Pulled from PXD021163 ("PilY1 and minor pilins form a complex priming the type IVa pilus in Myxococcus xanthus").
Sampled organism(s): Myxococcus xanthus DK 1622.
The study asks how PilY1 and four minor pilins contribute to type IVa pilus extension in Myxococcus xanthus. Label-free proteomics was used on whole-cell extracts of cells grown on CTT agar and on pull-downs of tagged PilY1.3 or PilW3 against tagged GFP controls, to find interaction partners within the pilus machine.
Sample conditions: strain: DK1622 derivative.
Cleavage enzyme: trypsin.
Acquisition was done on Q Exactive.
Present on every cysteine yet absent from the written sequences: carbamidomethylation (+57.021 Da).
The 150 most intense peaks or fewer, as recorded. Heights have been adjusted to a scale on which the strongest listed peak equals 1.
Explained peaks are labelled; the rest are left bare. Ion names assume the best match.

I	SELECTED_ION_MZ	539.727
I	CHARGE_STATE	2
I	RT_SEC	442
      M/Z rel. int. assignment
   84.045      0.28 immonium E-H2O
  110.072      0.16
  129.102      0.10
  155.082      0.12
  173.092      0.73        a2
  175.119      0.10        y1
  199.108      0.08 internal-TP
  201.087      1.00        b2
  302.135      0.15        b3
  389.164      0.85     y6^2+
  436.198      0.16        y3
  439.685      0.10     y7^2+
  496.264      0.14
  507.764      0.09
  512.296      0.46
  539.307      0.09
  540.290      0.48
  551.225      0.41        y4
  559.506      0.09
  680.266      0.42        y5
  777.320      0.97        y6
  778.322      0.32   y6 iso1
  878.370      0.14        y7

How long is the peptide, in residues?
The peptide is 9 residues long.

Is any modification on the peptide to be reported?
None.

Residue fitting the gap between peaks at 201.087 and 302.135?
It works out to 101.048, which fits threonine (T) (residue mass 101.048).

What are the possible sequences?
AETPEDTCR
Confidence: 0.99